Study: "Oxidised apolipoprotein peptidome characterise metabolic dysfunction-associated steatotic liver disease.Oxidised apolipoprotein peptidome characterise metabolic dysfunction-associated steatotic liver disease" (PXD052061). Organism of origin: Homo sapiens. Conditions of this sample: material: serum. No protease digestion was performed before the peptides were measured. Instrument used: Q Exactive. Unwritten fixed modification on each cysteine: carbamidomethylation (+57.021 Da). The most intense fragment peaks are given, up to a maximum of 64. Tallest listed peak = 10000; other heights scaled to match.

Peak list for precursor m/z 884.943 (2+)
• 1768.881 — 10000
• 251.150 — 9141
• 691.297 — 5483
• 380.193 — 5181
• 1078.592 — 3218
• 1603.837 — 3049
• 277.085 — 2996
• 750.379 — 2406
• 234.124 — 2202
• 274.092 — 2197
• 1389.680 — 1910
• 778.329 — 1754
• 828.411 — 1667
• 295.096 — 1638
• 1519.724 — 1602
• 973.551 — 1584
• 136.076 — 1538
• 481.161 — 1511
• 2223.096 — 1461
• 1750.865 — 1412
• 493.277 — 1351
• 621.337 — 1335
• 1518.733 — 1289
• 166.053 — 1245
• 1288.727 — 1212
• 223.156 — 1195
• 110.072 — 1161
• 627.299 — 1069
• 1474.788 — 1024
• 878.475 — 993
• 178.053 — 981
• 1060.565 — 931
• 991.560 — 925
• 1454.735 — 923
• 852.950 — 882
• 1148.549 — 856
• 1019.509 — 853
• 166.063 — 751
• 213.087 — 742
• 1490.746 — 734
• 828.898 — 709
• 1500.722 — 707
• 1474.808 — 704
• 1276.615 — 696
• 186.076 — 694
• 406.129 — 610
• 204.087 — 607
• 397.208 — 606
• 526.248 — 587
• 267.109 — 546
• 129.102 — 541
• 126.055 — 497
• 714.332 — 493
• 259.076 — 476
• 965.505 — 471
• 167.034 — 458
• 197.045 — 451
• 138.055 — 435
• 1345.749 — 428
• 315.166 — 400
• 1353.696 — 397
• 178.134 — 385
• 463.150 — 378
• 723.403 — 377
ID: LHELQEKLSPLGEEM(ox) (prob. 0.99)
Modifications: oxidation on M15
Theoretical neutral mass: 1767.8713 Da
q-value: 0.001
Protein match: Apolipoprotein A-I (APOA1, P02647)
Location: 158-172
Species: Homo sapiens
Measured neutral mass: 1767.871 Da
Fragment annotation:
166.053 → y1+
295.096 → y2+
481.161 → y4+
691.297 → y6+
778.329 → y7+
1019.509 → y9+
1148.549 → y10+
1276.615 → y11+
1389.680 → y12+
1518.733 → y13+
251.150 → b2+
380.193 → b3+
493.277 → b4+
621.337 → b5+
750.379 → b6+
878.475 → b7+
991.560 → b8+
1078.592 → b9+
1288.727 → b11+
1345.749 → b12+
1474.788 → b13+
1603.837 → b14+
277.085 → y2-H2O+
406.129 → y3-H2O+
463.150 → y4-H2O+
627.299 → y6-CH4SO+
714.332 → y7-CH4SO+
1454.735 → y13-CH4SO+
1500.722 → y13-H2O+
973.551 → b8-H2O+
223.156 → a2+
852.950 → precursor-CH4SO++
1768.881 → precursor+
267.109 → internal-HE
397.208 → internal-PLGE
526.248 → internal-PLGEE
110.072 → imm(H)
1519.724 → y13+ iso1